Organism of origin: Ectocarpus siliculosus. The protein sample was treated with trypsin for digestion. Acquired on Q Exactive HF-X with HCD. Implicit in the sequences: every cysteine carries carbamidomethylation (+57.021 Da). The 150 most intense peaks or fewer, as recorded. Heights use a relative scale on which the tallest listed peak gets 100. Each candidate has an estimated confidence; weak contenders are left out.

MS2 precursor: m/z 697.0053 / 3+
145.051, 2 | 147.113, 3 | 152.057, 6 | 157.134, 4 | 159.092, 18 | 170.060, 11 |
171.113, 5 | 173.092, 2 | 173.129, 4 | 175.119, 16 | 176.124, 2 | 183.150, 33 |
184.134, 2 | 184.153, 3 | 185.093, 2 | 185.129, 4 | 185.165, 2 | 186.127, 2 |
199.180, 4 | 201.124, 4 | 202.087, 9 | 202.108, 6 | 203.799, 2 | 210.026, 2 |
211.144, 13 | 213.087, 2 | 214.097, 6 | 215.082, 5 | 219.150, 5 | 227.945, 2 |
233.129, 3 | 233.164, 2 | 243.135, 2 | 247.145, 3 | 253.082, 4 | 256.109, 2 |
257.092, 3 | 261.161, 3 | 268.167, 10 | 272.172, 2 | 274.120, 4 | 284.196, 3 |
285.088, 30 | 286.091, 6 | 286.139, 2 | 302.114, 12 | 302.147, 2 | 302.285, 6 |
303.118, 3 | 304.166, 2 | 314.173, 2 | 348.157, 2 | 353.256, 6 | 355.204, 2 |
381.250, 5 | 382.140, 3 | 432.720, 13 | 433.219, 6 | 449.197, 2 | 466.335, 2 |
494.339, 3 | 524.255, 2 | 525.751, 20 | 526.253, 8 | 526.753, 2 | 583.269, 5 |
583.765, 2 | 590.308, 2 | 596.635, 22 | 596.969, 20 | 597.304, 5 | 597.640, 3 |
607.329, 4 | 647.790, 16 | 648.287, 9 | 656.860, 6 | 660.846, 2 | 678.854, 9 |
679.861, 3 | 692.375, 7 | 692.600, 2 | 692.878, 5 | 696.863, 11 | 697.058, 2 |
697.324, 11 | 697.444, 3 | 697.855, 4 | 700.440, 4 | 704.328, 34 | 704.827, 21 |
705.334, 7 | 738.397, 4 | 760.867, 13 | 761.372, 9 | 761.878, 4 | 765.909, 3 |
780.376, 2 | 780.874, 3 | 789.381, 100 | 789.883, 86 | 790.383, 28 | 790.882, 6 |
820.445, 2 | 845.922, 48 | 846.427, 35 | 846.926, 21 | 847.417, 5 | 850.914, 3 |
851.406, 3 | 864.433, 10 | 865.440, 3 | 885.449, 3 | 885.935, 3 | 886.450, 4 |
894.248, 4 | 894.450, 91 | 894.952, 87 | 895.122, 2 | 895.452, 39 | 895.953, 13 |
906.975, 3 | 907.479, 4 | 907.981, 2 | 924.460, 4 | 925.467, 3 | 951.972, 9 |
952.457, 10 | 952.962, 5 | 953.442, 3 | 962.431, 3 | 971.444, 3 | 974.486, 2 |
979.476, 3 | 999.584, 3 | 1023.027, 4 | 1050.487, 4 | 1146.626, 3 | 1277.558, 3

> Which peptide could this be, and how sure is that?
WDPLGLLEDADQERFER
Certainty: 99%

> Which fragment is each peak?
* 175.12 = y(1) +R
* 304.17 = y(2) +E
* 607.33 = y(4) +RF
* 864.43 = y(6) +QE
* 432.72 = y(6) 2+
* 979.48 = y(7) +D
* 1050.49 = y(8) +A
* 525.75 = y(8) 2+
* 583.27 = y(9) 2+ +D
* 647.79 = y(10) 2+ +E
* 704.33 = y(11) 2+ +L
* 760.87 = y(12) 2+ +L
* 789.38 = y(13) 2+ +G
* 845.92 = y(14) 2+ +L
* 894.45 = y(15) 2+ +P
* 596.64 = y(15) 3+
* 951.97 = y(16) 2+ +D
* 302.11 = b(2) +WD
* 433.22 = y(3)-H2O
* 590.31 = y(4)-NH3
* 847.42 = y(6)-NH3
* 962.43 = y(7)-NH3
* 1277.56 = y(10)-NH3
* 780.38 = y(13)-H2O 2+
* 780.87 = y(13)-NH3 2+
* 885.45 = y(15)-H2O 2+
* 885.94 = y(15)-NH3 2+
* 274.12 = a(2)
* 171.11 = int LG
* 183.15 = int PL-CO
* 185.09 = int DP-CO
* 211.14 = int PL
* 213.09 = int DP
* 243.14 = int LE
* 268.17 = int PLG
* 284.20 = int LGL
* 381.25 = int PLGL
* 159.09 = imm. W
* 176.12 = y(1) isotope
* 184.15 = int PL-CO isotope
* 303.12 = b(2) isotope
* 526.25 = y(8) 2+ isotope
* 526.75 = y(8) 2+ 2nd isotope
* 583.77 = y(9) 2+ isotope
* 596.97 = y(15) 3+ isotope
* 597.30 = y(15) 3+ 2nd isotope
* 597.64 = y(15) 3+ 3rd isotope
* 648.29 = y(10) 2+ isotope
* 704.83 = y(11) 2+ isotope
* 705.33 = y(11) 2+ 2nd isotope
* 761.37 = y(12) 2+ isotope
* 761.88 = y(12) 2+ 2nd isotope
* 789.88 = y(13) 2+ isotope
* 790.38 = y(13) 2+ 2nd isotope
* 790.88 = y(13) 2+ 3rd isotope
* 846.43 = y(14) 2+ isotope
* 846.93 = y(14) 2+ 2nd isotope
* 865.44 = y(6) isotope
* 894.95 = y(15) 2+ isotope
* 895.45 = y(15) 2+ 2nd isotope
* 895.95 = y(15) 2+ 3rd isotope